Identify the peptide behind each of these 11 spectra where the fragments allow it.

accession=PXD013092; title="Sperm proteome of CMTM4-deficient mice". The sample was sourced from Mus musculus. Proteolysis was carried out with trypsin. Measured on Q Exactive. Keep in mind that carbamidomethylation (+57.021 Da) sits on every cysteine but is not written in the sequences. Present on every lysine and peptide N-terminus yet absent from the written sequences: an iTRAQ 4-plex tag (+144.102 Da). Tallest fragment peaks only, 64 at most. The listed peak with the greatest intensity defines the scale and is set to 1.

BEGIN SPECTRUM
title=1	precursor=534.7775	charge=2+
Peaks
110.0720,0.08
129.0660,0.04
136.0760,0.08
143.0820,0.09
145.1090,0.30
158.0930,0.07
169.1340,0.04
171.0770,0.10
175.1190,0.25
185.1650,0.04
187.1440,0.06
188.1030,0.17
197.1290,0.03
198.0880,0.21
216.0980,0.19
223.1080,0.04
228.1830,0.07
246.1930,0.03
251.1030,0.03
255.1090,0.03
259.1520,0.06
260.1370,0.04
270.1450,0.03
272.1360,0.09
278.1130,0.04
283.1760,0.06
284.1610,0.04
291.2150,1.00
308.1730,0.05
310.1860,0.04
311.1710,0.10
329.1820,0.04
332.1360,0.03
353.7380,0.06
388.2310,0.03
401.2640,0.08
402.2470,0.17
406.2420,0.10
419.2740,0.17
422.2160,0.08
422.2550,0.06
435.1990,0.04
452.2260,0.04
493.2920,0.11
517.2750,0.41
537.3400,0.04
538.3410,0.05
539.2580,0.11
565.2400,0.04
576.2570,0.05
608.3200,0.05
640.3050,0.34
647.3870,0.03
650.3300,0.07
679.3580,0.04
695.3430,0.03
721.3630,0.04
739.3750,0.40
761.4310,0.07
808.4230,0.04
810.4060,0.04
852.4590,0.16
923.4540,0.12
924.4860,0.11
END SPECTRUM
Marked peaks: 291.2150 = y1, 422.2550 = y2, 493.2920 = y3, 608.3200 = y4, 679.3580 = y5, 259.1520 = b1, 576.2570 = b4, 145.1090 = whole tag
Proposed sequence: NMADAMK - good

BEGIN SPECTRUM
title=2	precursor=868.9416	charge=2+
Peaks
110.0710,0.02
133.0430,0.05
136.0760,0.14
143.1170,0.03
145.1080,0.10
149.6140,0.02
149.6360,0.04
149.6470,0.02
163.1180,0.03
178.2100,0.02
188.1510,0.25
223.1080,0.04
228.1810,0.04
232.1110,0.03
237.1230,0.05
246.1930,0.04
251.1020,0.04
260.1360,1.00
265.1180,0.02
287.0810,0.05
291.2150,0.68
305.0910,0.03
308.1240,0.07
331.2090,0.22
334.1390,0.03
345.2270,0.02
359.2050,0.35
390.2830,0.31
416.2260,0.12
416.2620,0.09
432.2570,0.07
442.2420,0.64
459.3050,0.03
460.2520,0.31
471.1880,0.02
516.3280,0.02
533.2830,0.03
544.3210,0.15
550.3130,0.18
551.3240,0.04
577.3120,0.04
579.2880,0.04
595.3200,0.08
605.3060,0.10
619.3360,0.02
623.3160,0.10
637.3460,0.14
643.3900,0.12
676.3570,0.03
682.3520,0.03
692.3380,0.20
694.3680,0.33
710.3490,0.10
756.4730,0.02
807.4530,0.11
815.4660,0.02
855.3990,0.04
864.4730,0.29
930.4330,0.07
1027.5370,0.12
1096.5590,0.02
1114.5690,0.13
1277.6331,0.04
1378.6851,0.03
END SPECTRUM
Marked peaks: 291.2150 = y1, 390.2830 = y2, 550.3130 = y3, 637.3460 = y4, 694.3680 = y5, 807.4530 = y6, 864.4730 = y7, 1027.5370 = y8, 1114.5690 = y9, 1277.6331 = y10, 1378.6851 = y11, 260.1360 = b1, 359.2050 = b2, 460.2520 = b3, 623.3160 = b4, 710.3490 = b5, 930.4330 = b7, 533.2830 = y3-NH3, 619.3360 = y4-H2O, 676.3570 = y5-H2O, 1096.5590 = y9-H2O, 442.2420 = b3-H2O, 605.3060 = b4-H2O, 692.3380 = b5-H2O, 855.3990 = b6-H2O, 331.2090 = a2, 432.2570 = a3, 595.3200 = a4, 682.3520 = a5, 223.1080 = int. YS-CO, 237.1230 = int. TY-CO, 251.1020 = int. YS, 265.1180 = int. TY, 287.0810 = int. GSC-H2O, 305.0910 = int. GSC, 308.1240 = int. SYG, 471.1880 = int. YSYG, 133.0430 = C(cam) immonium, 136.0760 = Y immonium, 145.1080 = whole tag
Proposed sequence: DVTYSYGLGSCVK - firm

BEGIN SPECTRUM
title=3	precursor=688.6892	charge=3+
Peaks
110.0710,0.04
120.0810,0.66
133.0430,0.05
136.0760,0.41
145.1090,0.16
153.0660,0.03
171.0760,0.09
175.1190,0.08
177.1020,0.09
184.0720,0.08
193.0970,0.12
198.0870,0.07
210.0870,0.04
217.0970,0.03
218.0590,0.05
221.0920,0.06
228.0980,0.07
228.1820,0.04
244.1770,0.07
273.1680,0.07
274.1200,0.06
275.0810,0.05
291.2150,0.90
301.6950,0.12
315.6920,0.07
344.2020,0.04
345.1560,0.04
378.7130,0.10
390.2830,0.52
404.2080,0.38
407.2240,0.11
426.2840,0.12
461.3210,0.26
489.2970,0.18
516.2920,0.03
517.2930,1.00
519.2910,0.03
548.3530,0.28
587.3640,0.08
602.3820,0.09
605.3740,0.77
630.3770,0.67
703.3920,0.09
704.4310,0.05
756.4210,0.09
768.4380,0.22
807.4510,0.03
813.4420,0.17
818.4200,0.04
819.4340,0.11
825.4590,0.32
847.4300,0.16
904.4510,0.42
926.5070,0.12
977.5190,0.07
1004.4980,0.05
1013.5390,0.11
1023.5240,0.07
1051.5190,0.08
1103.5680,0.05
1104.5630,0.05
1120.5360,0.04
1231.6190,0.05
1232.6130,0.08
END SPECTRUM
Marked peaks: 291.2150 = y1, 390.2830 = y2, 461.3210 = y3, 548.3530 = y4, 605.3740 = y5, 768.4380 = y6, 825.4590 = y7, 926.5070 = y8, 1013.5390 = y9, 244.1770 = b1, 404.2080 = b2, 517.2930 = b3, 630.3770 = b4, 847.4300 = b6, 904.4510 = b7, 1051.5190 = b8, 587.3640 = y5-H2O, 807.4510 = y7-H2O, 1120.5360 = b9-H2O, 489.2970 = a3, 602.3820 = a4, 819.4340 = a6, 1023.5240 = a8, 193.0970 = int. GY-CO, 218.0590 = int. GC, 221.0920 = int. GY, 274.1200 = int. CL, 275.0810 = int. GCG, 120.0810 = F immonium, 133.0430 = C(cam) immonium, 136.0760 = Y immonium, 145.1090 = whole tag
Proposed sequence: VCLIGCGFSTGYGSAVK - firm

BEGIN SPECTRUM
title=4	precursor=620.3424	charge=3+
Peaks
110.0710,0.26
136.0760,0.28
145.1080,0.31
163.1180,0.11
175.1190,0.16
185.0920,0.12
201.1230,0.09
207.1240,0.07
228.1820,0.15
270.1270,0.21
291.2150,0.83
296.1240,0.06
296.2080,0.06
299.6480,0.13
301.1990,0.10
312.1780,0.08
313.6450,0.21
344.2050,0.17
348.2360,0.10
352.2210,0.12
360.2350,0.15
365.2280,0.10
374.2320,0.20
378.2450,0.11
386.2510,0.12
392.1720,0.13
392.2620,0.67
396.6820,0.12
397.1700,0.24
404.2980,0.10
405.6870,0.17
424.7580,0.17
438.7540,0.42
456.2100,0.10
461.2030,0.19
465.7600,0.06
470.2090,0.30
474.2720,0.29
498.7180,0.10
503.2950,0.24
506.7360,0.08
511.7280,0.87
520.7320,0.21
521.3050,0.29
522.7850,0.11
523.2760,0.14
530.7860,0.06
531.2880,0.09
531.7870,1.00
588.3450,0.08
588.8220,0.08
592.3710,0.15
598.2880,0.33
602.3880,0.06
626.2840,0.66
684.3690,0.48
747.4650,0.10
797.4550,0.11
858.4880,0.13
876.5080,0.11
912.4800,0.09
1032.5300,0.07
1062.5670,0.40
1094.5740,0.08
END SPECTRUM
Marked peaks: 291.2150 = y1, 392.2620 = y2, 521.3050 = y3, 684.3690 = y4, 797.4550 = y5, 912.4800 = y6, 747.4650 = b4, 374.2320 = b4++, 876.5080 = b5, 438.7540 = b5++, 474.2720 = b6++, 1062.5670 = b7, 531.7870 = b7++, 503.2950 = y3-H2O, 301.1990 = b3-H2O++, 365.2280 = b4-H2O++, 858.4880 = b5-H2O, 465.7600 = b6-NH3++, 522.7850 = b7-H2O++, 523.2760 = b7-NH3++, 136.0760 = Y immonium, 145.1080 = whole tag
Proposed sequence: KTTQEADIYETK - firm

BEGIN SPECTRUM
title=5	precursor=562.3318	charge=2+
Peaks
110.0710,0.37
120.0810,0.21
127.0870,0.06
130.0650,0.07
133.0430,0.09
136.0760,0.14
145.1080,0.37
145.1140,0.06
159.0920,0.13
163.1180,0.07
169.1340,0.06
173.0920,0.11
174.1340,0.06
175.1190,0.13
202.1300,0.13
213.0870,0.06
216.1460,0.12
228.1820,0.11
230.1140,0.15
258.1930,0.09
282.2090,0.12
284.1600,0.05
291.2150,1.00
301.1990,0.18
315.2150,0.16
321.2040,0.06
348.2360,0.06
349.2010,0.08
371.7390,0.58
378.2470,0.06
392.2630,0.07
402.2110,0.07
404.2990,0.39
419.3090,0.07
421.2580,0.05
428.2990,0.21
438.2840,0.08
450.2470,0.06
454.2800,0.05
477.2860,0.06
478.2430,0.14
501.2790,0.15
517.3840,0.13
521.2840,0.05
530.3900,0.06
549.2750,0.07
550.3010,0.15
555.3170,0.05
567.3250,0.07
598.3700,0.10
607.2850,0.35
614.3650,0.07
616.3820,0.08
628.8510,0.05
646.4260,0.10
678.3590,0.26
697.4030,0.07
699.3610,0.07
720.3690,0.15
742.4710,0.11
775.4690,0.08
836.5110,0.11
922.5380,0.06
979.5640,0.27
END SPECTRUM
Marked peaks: 291.2150 = y1, 404.2990 = y2, 517.3840 = y3, 646.4260 = y4, 775.4690 = y5, 922.5380 = y6, 202.1300 = b1, 349.2010 = b2, 478.2430 = b3, 607.2850 = b4, 720.3690 = b5, 174.1340 = a1, 321.2040 = a2, 450.2470 = a3, 120.0810 = F immonium, 145.1080 = whole tag
Proposed sequence: GFEEIIK - firm

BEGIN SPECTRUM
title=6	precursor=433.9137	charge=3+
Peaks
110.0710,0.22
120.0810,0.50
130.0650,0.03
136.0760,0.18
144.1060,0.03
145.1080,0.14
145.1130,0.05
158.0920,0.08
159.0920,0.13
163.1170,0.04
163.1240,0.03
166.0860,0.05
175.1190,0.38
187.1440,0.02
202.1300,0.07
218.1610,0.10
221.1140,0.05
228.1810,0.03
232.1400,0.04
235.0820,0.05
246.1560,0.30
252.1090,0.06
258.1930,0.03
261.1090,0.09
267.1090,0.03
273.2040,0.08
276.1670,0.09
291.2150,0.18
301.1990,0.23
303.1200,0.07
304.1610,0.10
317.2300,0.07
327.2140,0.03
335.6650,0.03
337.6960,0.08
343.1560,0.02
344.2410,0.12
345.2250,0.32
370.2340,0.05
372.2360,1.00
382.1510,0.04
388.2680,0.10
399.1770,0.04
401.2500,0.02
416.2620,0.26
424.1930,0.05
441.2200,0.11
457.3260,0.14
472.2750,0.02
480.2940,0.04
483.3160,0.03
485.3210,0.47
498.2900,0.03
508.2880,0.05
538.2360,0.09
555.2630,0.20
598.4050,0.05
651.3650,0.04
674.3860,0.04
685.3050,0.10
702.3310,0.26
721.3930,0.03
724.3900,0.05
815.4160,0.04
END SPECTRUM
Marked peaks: 175.1190 = y1, 304.1610 = y2, 441.2200 = y3, 221.1140 = y3++, 555.2630 = y4, 702.3310 = y5, 815.4160 = y6, 202.1300 = b1, 301.1990 = b2, 372.2360 = b3, 485.3210 = b4, 598.4050 = b5, 158.0920 = y1-NH3, 424.1930 = y3-NH3, 538.2360 = y4-NH3, 685.3050 = y5-NH3, 343.1560 = y5-NH3++, 273.2040 = a2, 344.2410 = a3, 457.3260 = a4, 252.1090 = int. NH, 267.1090 = int. HE, 399.1770 = int. FNH, 110.0710 = H immonium, 120.0810 = F immonium, 145.1080 = whole tag
Proposed sequence: GVALIFNHER - firm

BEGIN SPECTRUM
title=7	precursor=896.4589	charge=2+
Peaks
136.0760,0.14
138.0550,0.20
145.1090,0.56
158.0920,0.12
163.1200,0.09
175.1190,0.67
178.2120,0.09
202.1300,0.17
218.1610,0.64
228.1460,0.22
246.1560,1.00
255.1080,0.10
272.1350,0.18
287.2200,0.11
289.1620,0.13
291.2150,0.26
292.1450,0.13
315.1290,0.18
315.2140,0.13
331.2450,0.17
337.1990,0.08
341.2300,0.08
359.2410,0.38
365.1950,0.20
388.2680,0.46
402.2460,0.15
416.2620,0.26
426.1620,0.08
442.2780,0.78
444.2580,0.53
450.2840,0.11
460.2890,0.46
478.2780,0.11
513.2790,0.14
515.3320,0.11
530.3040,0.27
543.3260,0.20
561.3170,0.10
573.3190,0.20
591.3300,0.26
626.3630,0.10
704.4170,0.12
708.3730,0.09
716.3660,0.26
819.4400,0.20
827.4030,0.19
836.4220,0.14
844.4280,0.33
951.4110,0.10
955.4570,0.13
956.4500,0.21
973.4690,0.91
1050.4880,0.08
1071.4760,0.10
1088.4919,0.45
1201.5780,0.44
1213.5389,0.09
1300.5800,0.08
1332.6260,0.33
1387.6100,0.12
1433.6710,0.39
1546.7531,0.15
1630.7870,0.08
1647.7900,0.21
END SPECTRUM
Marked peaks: 175.1190 = y1, 289.1620 = y2, 402.2460 = y3, 530.3040 = y4, 716.3660 = y6, 844.4280 = y7, 973.4690 = y8, 1088.4919 = y9, 1201.5780 = y10, 1332.6260 = y11, 1433.6710 = y12, 1546.7531 = y13, 246.1560 = b1, 359.2410 = b2, 460.2890 = b3, 591.3300 = b4, 704.4170 = b5, 819.4400 = b6, 158.0920 = y1-NH3, 272.1350 = y2-NH3, 513.2790 = y4-NH3, 827.4030 = y7-NH3, 955.4570 = y8-H2O, 956.4500 = y8-NH3, 1071.4760 = y9-NH3, 341.2300 = b2-H2O, 442.2780 = b3-H2O, 573.3190 = b4-H2O, 218.1610 = a1, 331.2450 = a2, 315.1290 = int. EQG, 145.1090 = whole tag
Proposed sequence: TITMLDEQGEQLNR - firm

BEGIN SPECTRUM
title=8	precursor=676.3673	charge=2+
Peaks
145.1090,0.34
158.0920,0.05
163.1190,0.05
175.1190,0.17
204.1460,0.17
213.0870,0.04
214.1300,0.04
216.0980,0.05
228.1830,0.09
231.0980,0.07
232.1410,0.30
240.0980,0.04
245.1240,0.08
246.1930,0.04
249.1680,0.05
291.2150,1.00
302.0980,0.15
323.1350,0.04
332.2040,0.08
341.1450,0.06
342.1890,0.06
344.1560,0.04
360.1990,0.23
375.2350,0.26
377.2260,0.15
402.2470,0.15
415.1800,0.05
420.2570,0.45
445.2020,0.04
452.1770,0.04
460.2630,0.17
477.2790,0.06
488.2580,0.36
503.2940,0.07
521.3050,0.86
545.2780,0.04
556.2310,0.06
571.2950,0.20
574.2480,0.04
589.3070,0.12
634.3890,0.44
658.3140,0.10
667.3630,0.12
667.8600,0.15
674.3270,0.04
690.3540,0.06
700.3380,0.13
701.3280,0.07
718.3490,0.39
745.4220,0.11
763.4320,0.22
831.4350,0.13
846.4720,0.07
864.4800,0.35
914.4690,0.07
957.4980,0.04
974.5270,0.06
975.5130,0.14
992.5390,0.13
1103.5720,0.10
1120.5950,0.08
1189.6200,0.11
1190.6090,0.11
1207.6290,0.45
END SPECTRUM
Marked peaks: 291.2150 = y1, 420.2570 = y2, 521.3050 = y3, 634.3890 = y4, 763.4320 = y5, 864.4800 = y6, 992.5390 = y7, 1120.5950 = y8, 232.1410 = b1, 360.1990 = b2, 488.2580 = b3, 589.3070 = b4, 718.3490 = b5, 831.4350 = b6, 402.2470 = y2-H2O, 503.2940 = y3-H2O, 745.4220 = y5-H2O, 846.4720 = y6-H2O, 974.5270 = y7-H2O, 975.5130 = y7-NH3, 1103.5720 = y8-NH3, 342.1890 = b2-H2O, 571.2950 = b4-H2O, 700.3380 = b5-H2O, 701.3280 = b5-NH3, 914.4690 = b7-H2O, 204.1460 = a1, 332.2040 = a2, 460.2630 = a3, 690.3540 = a5, 667.3630 = parent-H2O++, 667.8600 = parent-NH3++, 213.0870 = int. TE-H2O, 231.0980 = int. TE, 145.1090 = whole tag
Proposed sequence: SQQTEITEK - firm

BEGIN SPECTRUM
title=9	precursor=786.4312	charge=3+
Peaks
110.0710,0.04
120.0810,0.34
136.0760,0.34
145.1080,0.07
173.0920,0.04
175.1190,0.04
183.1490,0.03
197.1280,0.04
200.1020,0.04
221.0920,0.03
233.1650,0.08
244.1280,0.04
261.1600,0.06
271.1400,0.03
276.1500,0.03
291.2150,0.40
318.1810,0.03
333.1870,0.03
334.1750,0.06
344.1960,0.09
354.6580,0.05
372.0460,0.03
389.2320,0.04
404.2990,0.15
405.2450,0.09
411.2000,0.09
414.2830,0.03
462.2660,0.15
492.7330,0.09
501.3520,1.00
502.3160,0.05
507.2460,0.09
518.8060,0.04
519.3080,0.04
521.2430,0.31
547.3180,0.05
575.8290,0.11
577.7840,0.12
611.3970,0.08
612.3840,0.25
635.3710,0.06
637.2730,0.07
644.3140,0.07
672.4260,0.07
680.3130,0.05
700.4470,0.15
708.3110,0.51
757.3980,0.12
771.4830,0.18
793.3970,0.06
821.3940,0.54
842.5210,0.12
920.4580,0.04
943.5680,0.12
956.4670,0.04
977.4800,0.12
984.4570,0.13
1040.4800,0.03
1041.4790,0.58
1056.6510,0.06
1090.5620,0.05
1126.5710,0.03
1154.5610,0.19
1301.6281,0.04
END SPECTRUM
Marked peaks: 291.2150 = y1, 404.2990 = y2, 501.3520 = y3, 700.4470 = y5, 771.4830 = y6, 842.5210 = y7, 943.5680 = y8, 1056.6510 = y9, 637.2730 = b6, 708.3110 = b7, 821.3940 = b8, 984.4570 = b9, 1041.4790 = b10, 1154.5610 = b11, 1301.6281 = b12, 611.3970 = y4-H2O, 612.3840 = y4-NH3, 644.3140 = b7-CH4SO, 757.3980 = b8-CH4SO, 920.4580 = b9-CH4SO, 977.4800 = b10-CH4SO, 1090.5620 = b11-CH4SO, 680.3130 = a7, 793.3970 = a8, 956.4670 = a9, 1126.5710 = a11, 173.0920 = int. TA, 200.1020 = int. AQ, 221.0920 = int. YG, 233.1650 = int. LF-CO, 244.1280 = int. TAA, 261.1600 = int. LF, 271.1400 = int. AAQ, 318.1810 = int. GLF, 334.1750 = int. LYG, 120.0810 = F immonium, 136.0760 = Y immonium, 145.1080 = whole tag
Proposed sequence: M(+15.99)GGSSGALYGLFLTAAAQPLK - firm

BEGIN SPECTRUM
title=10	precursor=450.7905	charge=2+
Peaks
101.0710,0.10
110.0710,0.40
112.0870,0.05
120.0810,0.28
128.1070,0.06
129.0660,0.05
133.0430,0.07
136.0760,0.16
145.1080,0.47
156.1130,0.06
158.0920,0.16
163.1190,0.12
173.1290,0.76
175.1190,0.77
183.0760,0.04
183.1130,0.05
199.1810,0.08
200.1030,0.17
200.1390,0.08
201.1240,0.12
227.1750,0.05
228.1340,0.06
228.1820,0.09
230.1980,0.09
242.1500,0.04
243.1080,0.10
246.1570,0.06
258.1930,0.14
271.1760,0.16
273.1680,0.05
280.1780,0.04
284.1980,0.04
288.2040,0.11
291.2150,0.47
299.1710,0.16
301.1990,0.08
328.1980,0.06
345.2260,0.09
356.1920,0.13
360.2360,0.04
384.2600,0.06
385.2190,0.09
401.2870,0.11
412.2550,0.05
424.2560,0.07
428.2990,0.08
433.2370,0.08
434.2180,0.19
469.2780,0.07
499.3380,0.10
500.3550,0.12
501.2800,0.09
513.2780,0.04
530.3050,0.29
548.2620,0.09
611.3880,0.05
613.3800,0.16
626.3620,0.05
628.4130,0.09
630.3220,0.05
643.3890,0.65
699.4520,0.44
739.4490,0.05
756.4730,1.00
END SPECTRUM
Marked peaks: 175.1190 = y1, 288.2040 = y2, 530.3050 = y5, 643.3890 = y6, 258.1930 = b1, 428.2990 = b3, 499.3380 = b4, 613.3800 = b5, 158.0920 = y1-NH3, 271.1760 = y2-NH3, 385.2190 = y3-NH3, 513.2780 = y5-NH3, 626.3620 = y6-NH3, 230.1980 = a1, 242.1500 = int. LGA, 243.1080 = int. GAN, 299.1710 = int. ANI, 356.1920 = int. LGAN, 112.0870 = R-NH3 immonium, 145.1080 = whole tag
Proposed sequence: LLGANIR - fair; ILGANIR - speculative

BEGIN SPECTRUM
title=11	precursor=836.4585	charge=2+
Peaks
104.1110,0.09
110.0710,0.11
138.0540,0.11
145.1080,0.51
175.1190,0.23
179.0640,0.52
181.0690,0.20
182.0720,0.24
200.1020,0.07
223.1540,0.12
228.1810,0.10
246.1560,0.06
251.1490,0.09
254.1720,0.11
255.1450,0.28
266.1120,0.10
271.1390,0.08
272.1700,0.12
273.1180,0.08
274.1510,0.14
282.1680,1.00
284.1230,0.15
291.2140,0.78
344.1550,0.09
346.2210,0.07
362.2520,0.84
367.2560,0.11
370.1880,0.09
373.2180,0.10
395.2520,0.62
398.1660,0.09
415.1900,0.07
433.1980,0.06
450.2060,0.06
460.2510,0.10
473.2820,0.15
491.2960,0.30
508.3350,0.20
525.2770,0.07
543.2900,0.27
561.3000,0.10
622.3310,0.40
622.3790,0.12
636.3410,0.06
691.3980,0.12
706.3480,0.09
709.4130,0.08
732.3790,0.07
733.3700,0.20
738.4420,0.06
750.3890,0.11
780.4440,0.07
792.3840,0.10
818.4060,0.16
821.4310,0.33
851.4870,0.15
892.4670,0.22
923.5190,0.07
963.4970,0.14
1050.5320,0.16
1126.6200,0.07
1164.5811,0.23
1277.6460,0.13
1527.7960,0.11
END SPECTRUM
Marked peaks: 291.2140 = y1, 362.2520 = y2, 491.2960 = y3, 622.3310 = y4, 750.3890 = y5, 821.4310 = y6, 892.4670 = y7, 963.4970 = y8, 1050.5320 = y9, 1164.5811 = y10, 1277.6460 = y11, 282.1680 = b1, 395.2520 = b2, 508.3350 = b3, 622.3790 = b4, 709.4130 = b5, 780.4440 = b6, 851.4870 = b7, 473.2820 = y3-H2O, 732.3790 = y5-H2O, 733.3700 = y5-NH3, 691.3980 = b5-H2O, 254.1720 = a1, 367.2560 = a2, 200.1020 = int. AQ, 271.1390 = int. AAQ, 273.1180 = int. NSA, 344.1550 = int. NSAA, 110.0710 = H immonium, 145.1080 = whole tag
Proposed sequence: HIINSAAAQMEAK - firm